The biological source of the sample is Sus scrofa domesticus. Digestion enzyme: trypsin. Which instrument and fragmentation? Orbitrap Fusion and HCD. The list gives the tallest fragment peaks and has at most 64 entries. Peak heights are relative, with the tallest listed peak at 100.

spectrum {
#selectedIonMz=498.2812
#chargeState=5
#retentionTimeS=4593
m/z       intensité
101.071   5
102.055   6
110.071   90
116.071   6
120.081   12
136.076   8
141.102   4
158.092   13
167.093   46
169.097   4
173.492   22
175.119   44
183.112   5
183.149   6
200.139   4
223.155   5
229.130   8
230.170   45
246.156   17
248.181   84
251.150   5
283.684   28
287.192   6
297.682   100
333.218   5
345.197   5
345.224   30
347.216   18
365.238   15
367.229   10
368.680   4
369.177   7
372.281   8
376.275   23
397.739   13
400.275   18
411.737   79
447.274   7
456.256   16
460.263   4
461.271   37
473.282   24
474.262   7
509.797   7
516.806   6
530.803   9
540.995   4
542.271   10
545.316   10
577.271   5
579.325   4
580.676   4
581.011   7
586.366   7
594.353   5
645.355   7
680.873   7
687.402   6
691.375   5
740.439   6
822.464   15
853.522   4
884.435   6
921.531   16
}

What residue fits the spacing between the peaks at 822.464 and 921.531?
The interval measures 99.067 and matches valine (V), residue mass 99.068.

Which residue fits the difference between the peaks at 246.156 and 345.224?
Difference 99.068, in line with valine (V) (residue mass 99.068).

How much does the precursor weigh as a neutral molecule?
Take the m/z, subtract 1.00728, multiply what remains by 5, and you get 2486.370 Da.

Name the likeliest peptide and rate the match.
* [TMT6plex]-GIH[Carbamidomethyl]VEVPAAEAHHLGPLQVAR - 0.90

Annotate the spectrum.
101.071 Imm-Q; 102.055 Imm-E; 110.071 Imm-H; 141.102 PA-CO internal; 158.092 y1-NH3; 169.097 PA internal; 175.119 y1; 223.155 HL-CO internal; 229.130 y2-NH3; 230.170 whole tag; 246.156 y2; 251.150 HL internal; 287.192 b1; 297.682 b3++; 345.224 y3; 347.216 b4++; 369.177 PAAE internal; 372.281 a2; 400.275 b2; 411.737 b5++; 456.256 y4-NH3; 461.271 b6++; 473.282 y4; 509.797 b7++; 545.316 b8++; 577.271 PAAEAH internal; 586.366 y5; 594.353 b3; 645.355 b10++; 680.873 b11++; 691.375 y13-NH3++; 740.439 y7; 822.464 b5; 853.522 y8; 921.531 b6

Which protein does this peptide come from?
Electron transfer flavoprotein subunit beta (ETFB, Q6UAQ8), residues 86 to 106; the same sequence is also encoded elsewhere (other genes: 1).

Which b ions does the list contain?
b1, b2, b3, b4, b5, b6, b7, b8, b10 and b11.

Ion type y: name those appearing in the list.
y1, y2, y3, y4, y5, y7 and y8.